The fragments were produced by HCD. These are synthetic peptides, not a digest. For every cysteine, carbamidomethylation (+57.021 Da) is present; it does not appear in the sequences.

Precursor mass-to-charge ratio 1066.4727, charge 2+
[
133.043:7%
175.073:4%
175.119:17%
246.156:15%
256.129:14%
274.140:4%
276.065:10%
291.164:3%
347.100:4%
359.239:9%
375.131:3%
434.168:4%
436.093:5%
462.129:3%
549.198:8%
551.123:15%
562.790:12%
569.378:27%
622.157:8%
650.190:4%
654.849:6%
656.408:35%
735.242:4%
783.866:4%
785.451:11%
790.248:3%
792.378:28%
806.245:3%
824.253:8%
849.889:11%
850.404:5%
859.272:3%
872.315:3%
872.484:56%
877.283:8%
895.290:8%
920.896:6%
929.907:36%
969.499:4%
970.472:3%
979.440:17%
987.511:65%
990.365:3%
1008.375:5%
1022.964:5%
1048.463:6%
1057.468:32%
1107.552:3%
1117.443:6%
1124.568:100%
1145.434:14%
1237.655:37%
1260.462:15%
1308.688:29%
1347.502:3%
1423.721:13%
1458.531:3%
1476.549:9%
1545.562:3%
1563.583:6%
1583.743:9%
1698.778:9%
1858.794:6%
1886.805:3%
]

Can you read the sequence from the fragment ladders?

The neutral mass is 2130.931 Da for the 2+ precursor at m/z 1066.4727.

Series: y; read from: C-terminus; start: water plus a proton (19.018):
y1 175.119: +156.101 = R
y2 246.156: +71.037 = A
y3 359.239: +113.083 = L/I
y5 569.378: +210.139 = a gap that fits L/I + P (order open)
y6 656.408: +87.030 = S
y7 785.451: +129.043 = E
y8 872.484: +87.033 = S
y9 987.511: +115.027 = D
y10 1124.568: +137.057 = H
y11 1237.655: +113.087 = L/I
y12 1308.688: +71.033 = A
y13 1423.721: +115.033 = D
y14 1583.743: +160.022 = C(+57.02)
y15 1698.778: +115.035 = D
y16 1858.794: +160.016 = C(+57.02)
Interval from the last y ion to the full peptide (MH+): 273.14 = a gap, not read here

The b-ion series, read from the N-terminus, with a start of 1.007 (one proton):
b2 175.073: +174.066 = a gap consistent with S + S
b3 274.140: +99.067 = V
b4 434.168: +160.028 = C(+57.02)
b5 549.198: +115.030 = D
b7 824.253: +275.055 = a gap that fits C(+57.02) + D (order open)
b8 895.290: +71.037 = A
b9 1008.375: +113.085 = L/I
b10 1145.434: +137.059 = H
b11 1260.462: +115.028 = D
b12 1347.502: +87.040 = S
b13 1476.549: +129.047 = E
b14 1563.583: +87.034 = S
b 1886.805: +323.222 = a gap, not read here
Whole peptide (MH+, less water) minus the last b ion: 227.12 = a gap that fits A + R, or L/I + N, or Q + V (order open)

Combined: [174.066]VCDCDALHDSES[210.139]LAR. These steps give only the mass of each gap. L = Leu or Ile.

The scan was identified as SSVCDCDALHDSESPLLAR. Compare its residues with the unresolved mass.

SS weighs 174.064, for the gap of 174.066.
PL weighs 210.137, for the gap of 210.139.
Peptide mass: 2130.931 Da (calculated).

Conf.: 99%
Peak identities:
m/z 133.04: imm C(cam)
m/z 175.07: b2
m/z 175.12: y1
m/z 246.16: y2
m/z 256.13: b3-18
m/z 274.14: b3
m/z 276.07: int. CD
m/z 347.10: int. CDA
m/z 359.24: y3
m/z 375.13: int. VCD
m/z 434.17: b4
m/z 436.09: int. CDC
m/z 462.13: int. DCDA
m/z 549.20: b5
m/z 551.12: int. CDCD
m/z 562.79: y10^2
m/z 569.38: y5
m/z 654.85: y12^2
m/z 656.41: y6
m/z 783.87: y14-17^2
m/z 785.45: y7
m/z 792.38: y14^2
m/z 806.25: b7-18
m/z 824.25: b7
m/z 849.89: y15^2
m/z 872.48: y8
m/z 877.28: b8-18
m/z 895.29: b8
m/z 920.90: y16-18^2
m/z 929.91: y16^2
m/z 969.50: y9-18
m/z 970.47: y9-17
m/z 979.44: y17^2
m/z 987.51: y9
m/z 990.37: b9-18
m/z 1008.38: b9
m/z 1022.96: y18^2
m/z 1057.47: p-18^2
m/z 1107.55: y10-17
m/z 1117.44: a10
m/z 1124.57: y10
m/z 1145.43: b10
m/z 1237.66: y11
m/z 1260.46: b11
m/z 1308.69: y12
m/z 1347.50: b12
m/z 1423.72: y13
m/z 1458.53: b13-18
m/z 1476.55: b13
m/z 1545.56: b14-18
m/z 1563.58: b14
m/z 1583.74: y14
m/z 1698.78: y15
m/z 1858.79: y16
m/z 1886.81: b17